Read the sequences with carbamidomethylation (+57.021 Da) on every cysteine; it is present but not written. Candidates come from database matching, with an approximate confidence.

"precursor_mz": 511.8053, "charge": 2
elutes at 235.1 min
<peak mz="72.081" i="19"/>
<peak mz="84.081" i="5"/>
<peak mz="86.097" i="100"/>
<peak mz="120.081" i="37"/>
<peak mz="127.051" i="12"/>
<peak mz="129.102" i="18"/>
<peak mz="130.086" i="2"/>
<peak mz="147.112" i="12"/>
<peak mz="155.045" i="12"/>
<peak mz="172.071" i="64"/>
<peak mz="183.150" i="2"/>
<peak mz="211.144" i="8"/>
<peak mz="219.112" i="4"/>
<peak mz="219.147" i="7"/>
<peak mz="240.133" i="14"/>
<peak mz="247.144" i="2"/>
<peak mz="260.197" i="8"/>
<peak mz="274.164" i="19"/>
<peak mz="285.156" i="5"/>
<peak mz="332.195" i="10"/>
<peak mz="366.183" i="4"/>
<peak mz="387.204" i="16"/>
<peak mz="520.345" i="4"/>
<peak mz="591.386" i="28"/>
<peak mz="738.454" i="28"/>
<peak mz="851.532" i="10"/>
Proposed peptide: GNLFAFLLK - firm
Calculated monoisotopic mass: 1021.5961 Da
Precursor neutral mass: 1021.596 Da
Interpreted peaks:
imm(L/I)	86.097
b2	172.071
imm(F)	120.081
y5	591.386
y6	738.454
y1-H2O	129.102
y1	147.112
b2-NH3	155.045
int(LFA)	332.195
y7	851.532
y2	260.197
imm(K-NH3)	84.081
b3	285.156
int(FAF)	366.183
y4	520.345
int(FA)	219.112
y1-NH3	130.086

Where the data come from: This sample is of Pseudomonas putida KT2440 origin. Sample conditions: strain: PaW85 (KT2440 isogenic); material: whole cells; genotype: rluA deletion; medium: M9 glucose + casamino acids; time: mid-log phase. Cleaved with trypsin. For these measurements the instrument was LTQ Orbitrap XL.